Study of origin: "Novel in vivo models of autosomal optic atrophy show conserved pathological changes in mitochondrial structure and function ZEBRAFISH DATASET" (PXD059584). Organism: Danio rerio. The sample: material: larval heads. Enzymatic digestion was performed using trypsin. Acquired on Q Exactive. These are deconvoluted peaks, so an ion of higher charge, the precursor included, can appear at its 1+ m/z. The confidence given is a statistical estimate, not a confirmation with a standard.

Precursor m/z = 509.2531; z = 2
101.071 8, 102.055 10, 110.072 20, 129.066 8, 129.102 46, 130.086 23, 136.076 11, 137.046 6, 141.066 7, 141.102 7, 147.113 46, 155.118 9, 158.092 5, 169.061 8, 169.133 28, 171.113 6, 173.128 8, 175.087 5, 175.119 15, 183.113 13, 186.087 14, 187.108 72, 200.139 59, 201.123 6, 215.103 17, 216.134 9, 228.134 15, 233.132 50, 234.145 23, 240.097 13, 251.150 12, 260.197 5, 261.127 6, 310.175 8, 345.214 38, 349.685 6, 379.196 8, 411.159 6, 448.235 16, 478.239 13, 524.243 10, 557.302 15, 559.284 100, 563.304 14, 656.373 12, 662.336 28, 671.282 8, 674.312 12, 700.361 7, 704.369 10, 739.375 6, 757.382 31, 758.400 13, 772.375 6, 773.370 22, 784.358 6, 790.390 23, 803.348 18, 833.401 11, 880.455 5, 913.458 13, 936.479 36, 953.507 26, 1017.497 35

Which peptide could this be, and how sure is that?
M[Oxidation]IGHSEISK (confidence 99%)

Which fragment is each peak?
a(2) at 233.132, y(1) at 147.113, y(1)-18 at 129.102, p at 1017.497, y(7) at 757.382, y(2) at 234.145, y(1)-17 at 130.086, H immonium at 110.072, y(5) at 563.304, b(5)-64 at 478.239, E immonium at 102.055, y(2)-18 at 216.134, b(6) at 671.282, y(7)^2+ at 379.196, y(6) at 700.361, b(2) at 261.127, y(7)-18 at 739.375, int. GHSE at 411.159

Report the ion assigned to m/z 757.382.
m/z 757.382 = y(7); the last 7 residues (GHSEISK), charge 1+.